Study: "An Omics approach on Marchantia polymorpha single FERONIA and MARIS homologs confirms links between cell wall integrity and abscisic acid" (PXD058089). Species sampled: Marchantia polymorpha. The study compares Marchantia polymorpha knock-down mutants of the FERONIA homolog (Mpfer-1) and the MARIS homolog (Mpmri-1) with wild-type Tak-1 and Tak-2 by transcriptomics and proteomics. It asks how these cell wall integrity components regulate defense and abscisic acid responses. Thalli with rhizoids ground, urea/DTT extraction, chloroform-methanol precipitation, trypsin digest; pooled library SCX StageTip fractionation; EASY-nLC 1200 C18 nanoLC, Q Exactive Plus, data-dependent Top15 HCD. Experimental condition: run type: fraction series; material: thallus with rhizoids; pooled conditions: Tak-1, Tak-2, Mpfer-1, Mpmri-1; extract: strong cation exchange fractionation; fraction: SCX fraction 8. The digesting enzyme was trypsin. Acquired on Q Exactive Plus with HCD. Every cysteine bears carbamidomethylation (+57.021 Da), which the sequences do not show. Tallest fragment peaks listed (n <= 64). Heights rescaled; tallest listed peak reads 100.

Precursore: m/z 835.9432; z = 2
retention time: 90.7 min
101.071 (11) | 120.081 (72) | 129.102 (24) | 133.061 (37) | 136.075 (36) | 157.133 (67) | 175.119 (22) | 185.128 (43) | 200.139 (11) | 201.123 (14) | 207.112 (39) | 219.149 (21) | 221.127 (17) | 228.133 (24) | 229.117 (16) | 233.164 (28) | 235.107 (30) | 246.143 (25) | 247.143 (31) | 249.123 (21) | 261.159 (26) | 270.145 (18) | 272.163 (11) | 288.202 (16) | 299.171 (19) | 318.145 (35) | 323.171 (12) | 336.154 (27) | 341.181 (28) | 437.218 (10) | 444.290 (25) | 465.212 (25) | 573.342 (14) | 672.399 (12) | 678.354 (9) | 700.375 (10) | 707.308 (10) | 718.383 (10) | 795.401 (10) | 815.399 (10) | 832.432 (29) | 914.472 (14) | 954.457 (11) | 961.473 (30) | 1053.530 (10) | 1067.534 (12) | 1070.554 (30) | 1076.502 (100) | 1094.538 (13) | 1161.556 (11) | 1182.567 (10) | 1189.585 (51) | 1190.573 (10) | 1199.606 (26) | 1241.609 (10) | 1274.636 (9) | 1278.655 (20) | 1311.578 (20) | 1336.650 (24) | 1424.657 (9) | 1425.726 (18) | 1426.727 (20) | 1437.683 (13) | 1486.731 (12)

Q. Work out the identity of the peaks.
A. F immonium at 120.081, y1 at 133.061, a2 at 157.133, b2 at 185.128, y2-H2O at 228.133, y2-NH3 at 229.117, y2 at 246.143, b3 at 272.163, b4-H2O at 341.181, y6 at 700.375, y7 at 815.399, y8 at 914.472, y10-NH3 at 1053.530, y10 at 1070.554, y11-NH3 at 1182.567, y11 at 1199.606, b13 at 1278.655, b14 at 1425.726, b14 iso1 at 1426.727, y14 at 1486.731

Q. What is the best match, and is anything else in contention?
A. AISSLEGVVDHGLFLN
Match probability: 0.99
Alternative assignments: none

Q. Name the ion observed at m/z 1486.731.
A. The peak at m/z 1486.731 belongs to y14, i.e. the last 14 residues (SSLEGVVDHGLFLN), charge 1+.

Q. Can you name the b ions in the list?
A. b2, b3, b13 and b14.

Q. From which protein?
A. ribose-5-phosphate isomerase (AXG93_855s1030, A0A176VWL8), residues 271 to 286.